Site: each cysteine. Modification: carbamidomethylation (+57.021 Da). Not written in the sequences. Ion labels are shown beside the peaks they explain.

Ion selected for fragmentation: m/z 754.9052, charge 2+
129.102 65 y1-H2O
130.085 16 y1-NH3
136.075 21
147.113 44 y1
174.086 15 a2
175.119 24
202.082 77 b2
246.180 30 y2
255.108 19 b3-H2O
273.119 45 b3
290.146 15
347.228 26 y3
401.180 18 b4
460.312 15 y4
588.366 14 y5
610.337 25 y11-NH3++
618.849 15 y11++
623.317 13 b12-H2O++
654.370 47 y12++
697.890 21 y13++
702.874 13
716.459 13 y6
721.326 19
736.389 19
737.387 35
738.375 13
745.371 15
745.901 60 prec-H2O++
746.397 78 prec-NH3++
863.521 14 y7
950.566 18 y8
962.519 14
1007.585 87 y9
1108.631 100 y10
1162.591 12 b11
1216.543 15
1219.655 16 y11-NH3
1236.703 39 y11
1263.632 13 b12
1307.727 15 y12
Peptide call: NSAQTGSFKQLTVK
Conf.: 99%
Next best: -
Modifications: none
Molecular formula: C65H109N19O22
Monoisotopic mass: 1507.7995 Da
Precursor error: -2.4 ppm
Matched intensity: 83%
Bond coverage: 13 of 13
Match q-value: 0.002
Taxon: Homo sapiens

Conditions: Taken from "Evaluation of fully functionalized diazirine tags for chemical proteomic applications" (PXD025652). This sample is of Homo sapiens origin. Proteins were cut into peptides with trypsin. For these measurements the instrument was Orbitrap Fusion Lumos and fragmentation was done by HCD.